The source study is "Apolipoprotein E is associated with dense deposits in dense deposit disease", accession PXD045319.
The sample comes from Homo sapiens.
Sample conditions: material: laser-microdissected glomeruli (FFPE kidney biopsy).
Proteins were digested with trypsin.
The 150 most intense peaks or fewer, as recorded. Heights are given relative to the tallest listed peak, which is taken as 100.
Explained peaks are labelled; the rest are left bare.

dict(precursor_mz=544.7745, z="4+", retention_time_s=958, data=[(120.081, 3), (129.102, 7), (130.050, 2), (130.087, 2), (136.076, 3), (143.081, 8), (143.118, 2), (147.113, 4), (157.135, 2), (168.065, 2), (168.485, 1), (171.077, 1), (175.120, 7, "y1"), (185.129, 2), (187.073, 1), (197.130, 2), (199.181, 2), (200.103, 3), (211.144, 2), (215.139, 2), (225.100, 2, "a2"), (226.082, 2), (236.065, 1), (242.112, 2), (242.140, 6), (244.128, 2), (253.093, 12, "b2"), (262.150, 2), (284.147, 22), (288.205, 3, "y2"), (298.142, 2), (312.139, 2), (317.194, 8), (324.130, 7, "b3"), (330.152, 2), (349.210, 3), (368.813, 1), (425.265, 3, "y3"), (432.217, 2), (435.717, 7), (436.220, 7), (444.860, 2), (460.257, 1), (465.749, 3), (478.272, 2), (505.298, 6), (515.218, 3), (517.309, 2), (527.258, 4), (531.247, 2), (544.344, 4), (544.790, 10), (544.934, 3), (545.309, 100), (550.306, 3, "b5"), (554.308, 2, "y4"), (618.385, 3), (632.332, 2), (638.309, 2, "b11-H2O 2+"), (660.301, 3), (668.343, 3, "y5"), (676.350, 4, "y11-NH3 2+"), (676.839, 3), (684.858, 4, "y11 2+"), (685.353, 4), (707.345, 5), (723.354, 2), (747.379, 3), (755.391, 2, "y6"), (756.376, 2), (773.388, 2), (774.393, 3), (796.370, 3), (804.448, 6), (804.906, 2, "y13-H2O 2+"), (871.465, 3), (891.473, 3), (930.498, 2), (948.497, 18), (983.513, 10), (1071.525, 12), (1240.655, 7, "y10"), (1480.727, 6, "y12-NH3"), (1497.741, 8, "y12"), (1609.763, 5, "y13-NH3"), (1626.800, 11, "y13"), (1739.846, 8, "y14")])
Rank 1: DHALLEEQSK[Methyl]QQSNEHLR (likely, 80%)